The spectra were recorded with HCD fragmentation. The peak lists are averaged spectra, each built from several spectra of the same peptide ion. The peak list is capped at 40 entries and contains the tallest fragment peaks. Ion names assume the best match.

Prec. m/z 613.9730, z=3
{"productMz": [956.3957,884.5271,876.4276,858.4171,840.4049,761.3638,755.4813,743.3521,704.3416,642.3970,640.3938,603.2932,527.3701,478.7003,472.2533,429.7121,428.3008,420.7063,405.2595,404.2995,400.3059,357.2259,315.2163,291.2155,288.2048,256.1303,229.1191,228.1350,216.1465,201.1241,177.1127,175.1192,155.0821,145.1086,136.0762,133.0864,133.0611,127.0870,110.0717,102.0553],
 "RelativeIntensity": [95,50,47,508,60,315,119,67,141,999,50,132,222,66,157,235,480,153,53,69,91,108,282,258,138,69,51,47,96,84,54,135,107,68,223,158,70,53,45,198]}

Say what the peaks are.
642.3970 (b5); 858.4171 (y8-H3PO4); 428.3008 (b3); 761.3638 (y7-H3PO4); 315.2163 (b2); 429.7121 (y8-H3PO4++); 527.3701 (b4); 102.0553 (E immonium); 472.2533 (y4-H3PO4); 704.3416 (y6-H3PO4); 288.2048 (y2); 175.1192 (y1); 603.2932 (y5-H3PO4); 755.4813 (b6); 357.2259 (y3-H3PO4); 155.0821 (int(PG)); 216.1465 (b1); 956.3957 (y8); 400.3059 (a3); 201.1241 (int(DL-CO)); 256.1303 (int(PGT)); 145.1086 (tag ion); 478.7003 (y8++); 127.0870 (int(PG-CO)); 229.1191 (int(DL)); 884.5271 (b7)

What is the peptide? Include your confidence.
[+144.1021]-AVLVDLEPGTMDS[+79.9663]IR
Match confidence: 99%

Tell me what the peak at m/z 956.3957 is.
The signal at m/z 956.3957 corresponds to y8, namely the last 8 residues (PGTMDSIR), charge 1+.

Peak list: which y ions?
y1, y2 and y8.

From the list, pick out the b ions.
b1, b2, b3, b4, b5, b6 and b7.